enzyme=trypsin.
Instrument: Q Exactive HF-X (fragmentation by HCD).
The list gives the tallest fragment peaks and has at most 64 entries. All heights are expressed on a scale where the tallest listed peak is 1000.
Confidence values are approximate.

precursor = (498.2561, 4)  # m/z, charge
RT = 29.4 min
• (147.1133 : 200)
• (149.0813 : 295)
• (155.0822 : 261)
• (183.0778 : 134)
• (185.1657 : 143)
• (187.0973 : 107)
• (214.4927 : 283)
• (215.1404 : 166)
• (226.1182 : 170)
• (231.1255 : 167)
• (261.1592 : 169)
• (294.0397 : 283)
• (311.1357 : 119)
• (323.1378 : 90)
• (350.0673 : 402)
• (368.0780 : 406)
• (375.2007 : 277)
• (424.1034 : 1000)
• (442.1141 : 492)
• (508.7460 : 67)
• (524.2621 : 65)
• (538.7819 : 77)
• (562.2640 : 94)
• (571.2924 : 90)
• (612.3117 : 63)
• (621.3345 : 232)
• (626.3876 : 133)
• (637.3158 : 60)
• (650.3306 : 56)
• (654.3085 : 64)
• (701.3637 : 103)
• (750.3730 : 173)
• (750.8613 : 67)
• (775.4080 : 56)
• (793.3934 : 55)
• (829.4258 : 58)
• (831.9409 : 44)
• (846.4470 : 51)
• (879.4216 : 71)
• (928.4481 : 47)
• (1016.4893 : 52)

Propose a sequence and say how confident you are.
QAELFKEKHEEFVNNK, 99%

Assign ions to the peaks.
147.1133 = y1+, 183.0778 = b2-NH3+, 261.1592 = y2+, 311.1357 = b3-H2O+, 375.2007 = y3+, 508.7460 = y8++, 571.2924 = b5-H2O+, 612.3117 = b10-NH3++, 621.3345 = y5+, 637.3158 = y10++, 701.3637 = y11++, 750.3730 = y6+, 829.4258 = b7-NH3+, 846.4470 = b7+, 879.4216 = y7+, 1016.4893 = y8+

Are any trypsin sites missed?
The chain stayed uncut after K6 and K8, which makes 2.

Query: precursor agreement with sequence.
The calculated m/z equals 498.2562; accordingly, the error equals -0.1 ppm.

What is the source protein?
Peroxiredoxin (PF3D7_1027300, Q8IJD0), residues 59 to 74.